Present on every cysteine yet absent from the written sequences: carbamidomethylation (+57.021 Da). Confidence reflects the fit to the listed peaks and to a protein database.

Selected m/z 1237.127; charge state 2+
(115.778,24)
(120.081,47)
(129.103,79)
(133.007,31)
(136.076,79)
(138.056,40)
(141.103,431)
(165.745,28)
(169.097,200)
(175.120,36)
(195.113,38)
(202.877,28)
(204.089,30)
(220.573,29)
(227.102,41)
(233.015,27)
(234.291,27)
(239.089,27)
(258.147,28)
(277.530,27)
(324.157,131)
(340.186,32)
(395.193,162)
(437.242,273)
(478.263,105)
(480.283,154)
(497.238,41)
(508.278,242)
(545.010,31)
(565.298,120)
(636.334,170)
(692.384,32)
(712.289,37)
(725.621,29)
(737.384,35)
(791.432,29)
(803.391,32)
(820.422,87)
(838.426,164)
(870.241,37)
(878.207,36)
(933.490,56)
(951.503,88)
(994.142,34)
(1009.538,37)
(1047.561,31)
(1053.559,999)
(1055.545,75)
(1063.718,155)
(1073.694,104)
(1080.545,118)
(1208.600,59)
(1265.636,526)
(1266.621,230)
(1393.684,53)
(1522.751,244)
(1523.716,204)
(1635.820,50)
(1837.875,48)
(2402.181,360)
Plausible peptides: {"APPEIQTTIEQPDPYTTITTTR": "99%"}
Chemical formula: C108H173N27O39
Matched intensity: 75%
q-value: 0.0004
Measured neutral mass: 2472.239 Da
Identified fragments:
- 136.076: imm Y
- 141.103: a2
- 169.097: b2
- 175.120: y1
- 195.113: int(PP)
- 227.102: int(PE)
- 324.157: int(PPE)
- 340.186: int(PEI)
- 395.193: b4
- 437.242: int(PPEI)
- 478.263: y4
- 480.283: a5
- 508.278: b5
- 565.298: int(PPEIQ)
- 636.334: b6
- 692.384: y6
- 737.384: b7
- 820.422: b8-H2O
- 838.426: b8
- 933.490: b9-H2O
- 951.503: b9
- 1053.559: y9
- 1080.545: b10
- 1208.600: b11
- 1265.636: y11
- 1393.684: y12
- 1522.751: y13
- 1635.820: y14
- 2402.181: y21

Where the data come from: Taxonomy: Trypanosoma brucei. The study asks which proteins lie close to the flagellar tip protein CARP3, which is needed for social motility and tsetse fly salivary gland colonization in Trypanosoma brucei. Recorded for this sample: material: cells; time: bloodstream form. Protease: trypsin. Instrument used: Q Exactive. These are deconvoluted peaks, so an ion of higher charge, the precursor included, can appear at its 1+ m/z.